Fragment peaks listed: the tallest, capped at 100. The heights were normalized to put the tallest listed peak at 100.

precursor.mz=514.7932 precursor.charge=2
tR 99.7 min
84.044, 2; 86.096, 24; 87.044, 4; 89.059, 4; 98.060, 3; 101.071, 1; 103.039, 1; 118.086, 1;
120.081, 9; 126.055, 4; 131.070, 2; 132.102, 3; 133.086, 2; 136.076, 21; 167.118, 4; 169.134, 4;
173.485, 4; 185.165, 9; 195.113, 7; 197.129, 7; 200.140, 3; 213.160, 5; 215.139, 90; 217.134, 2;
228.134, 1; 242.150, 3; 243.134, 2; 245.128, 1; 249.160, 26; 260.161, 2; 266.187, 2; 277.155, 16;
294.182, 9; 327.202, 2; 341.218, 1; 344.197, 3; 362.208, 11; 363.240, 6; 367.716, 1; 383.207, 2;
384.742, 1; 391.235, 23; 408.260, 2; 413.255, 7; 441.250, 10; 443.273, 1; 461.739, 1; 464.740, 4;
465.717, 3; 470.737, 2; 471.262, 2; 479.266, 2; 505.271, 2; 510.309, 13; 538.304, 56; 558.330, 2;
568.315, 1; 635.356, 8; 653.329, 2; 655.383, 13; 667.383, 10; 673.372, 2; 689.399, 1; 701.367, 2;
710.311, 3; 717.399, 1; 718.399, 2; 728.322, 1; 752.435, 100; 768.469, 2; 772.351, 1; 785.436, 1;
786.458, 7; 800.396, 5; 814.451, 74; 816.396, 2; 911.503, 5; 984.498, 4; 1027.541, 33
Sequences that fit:
1. YLPPPVFPV	confident
Error: -2.3 ppm | Share of listed intensity explained: 76% | Backbone bonds with an ion: 7 of 8 | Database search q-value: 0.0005
Annotated peaks: y1 +V at 118.086, y2 +P at 215.139, y3 +F at 362.208, y5 +PV at 558.330, y6 +P at 655.383, y7 +P at 752.435, b2 +YL at 277.155, b4 +PP at 471.262, b5 +P at 568.315, b6 +V at 667.383, b7 +F at 814.451, b8 +P at 911.503, y2-H2O at 197.129, y3-H2O at 344.197, a2 at 249.160, a7 at 786.458, internal-PP-CO at 167.118, internal-PP at 195.113, internal-FP-CO at 217.134, internal-FP at 245.128, internal-PPV at 294.182, internal-PPPV at 391.235, internal-PPVF at 441.250, internal-PPPVF at 538.304, internal-PPPVFP at 635.356, immonium L/I at 86.096, immonium F at 120.081, immonium Y at 136.076

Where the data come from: Sample: Homo sapiens. Conditions of this sample: run type: fraction series; strain: SK-N-MC expressing HLA-A*02:01; material: cells; health: Ewing sarcoma; treatment: untreated; extract: HLA class I peptides (bb7.2 immunoprecipitation); fraction: 2. Enzyme field: none; sample not digested. Instrument = Orbitrap Fusion.